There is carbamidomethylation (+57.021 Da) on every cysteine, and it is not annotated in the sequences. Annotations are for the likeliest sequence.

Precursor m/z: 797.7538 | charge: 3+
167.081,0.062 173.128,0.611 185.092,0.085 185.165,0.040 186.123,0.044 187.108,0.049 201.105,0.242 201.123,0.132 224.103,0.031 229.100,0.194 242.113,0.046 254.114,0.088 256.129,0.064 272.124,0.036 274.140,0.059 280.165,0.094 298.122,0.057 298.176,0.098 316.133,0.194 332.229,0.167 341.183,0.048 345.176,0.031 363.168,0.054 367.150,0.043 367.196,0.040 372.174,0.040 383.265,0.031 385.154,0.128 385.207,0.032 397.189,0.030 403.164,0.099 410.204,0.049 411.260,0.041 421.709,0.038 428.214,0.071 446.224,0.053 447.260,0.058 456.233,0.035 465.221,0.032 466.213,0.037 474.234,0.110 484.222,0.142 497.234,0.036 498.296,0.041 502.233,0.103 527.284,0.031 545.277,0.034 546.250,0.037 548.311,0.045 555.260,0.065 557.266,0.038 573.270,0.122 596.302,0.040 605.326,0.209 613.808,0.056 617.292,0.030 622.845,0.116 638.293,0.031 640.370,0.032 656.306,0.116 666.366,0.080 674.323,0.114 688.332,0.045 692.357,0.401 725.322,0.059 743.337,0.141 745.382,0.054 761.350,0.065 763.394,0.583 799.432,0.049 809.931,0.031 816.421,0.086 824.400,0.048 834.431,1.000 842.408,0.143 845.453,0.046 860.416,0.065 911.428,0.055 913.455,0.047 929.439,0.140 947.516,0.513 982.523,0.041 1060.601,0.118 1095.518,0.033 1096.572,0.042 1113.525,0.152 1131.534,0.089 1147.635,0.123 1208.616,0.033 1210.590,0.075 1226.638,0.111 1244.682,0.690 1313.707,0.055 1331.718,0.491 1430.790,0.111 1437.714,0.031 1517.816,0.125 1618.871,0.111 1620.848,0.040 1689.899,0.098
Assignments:
167.081	internal SP-H2O
173.128	a2
185.092	internal SP
186.123	internal GK
187.108	internal SV
201.105	internal PM-CO
201.123	b2
229.100	internal PM
254.114	internal SPS-H2O
256.129	internal SSV-H2O
272.124	internal SPS
274.140	internal SSV
280.165	b3-H2O
298.122	internal PMS-H2O
298.176	b3
316.133	internal PMS
332.229	y3
345.176	internal SSVA
385.207	internal SPSL
403.164	internal PMSS
411.260	internal PSLI
447.260	y4
502.233	internal PMSSV
573.270	internal PMSSVA
605.326	y6
622.845	y13²⁺
666.366	y14²⁺
692.357	y7
745.382	y8-H2O
763.394	y8
809.931	y17²⁺
816.421	y9-H2O
834.431	y9
845.453	y18²⁺
947.516	y10
1060.601	y11
1147.635	y12
1244.682	y13
1313.707	y14-H2O
1331.718	y14
1430.790	y15
1517.816	y16
1618.871	y17
1689.899	y18
Peptide: TVPMSSVATSVSPSLIAASGTDGKK - 0.98
Molecular formula: C101H175N27O37S
Calculated monoisotopic mass: 2390.2363 Da
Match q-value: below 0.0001
Protein's organism: Ovis aries
Measured neutral mass: 2390.240 Da
Order not fixed by the main ion series: T1-V2, M4-V7, G20-T21, G23-K25

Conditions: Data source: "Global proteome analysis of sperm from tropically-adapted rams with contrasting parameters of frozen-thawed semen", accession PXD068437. The specimen is from Ovis aries. Washed sperm lysed in urea buffer, acetone-precipitated, reduced with DTT, alkylated with iodoacetamide, trypsin digested, C18 desalted; nano-UHPLC C18 with 170 min gradient, Q Exactive Plus, positive-mode DDA top-20 HCD, technical duplicates. Experimental condition: strain: hair sheep. Enzyme used for proteolysis: trypsin. Measurements were performed with Q Exactive Plus as the instrument.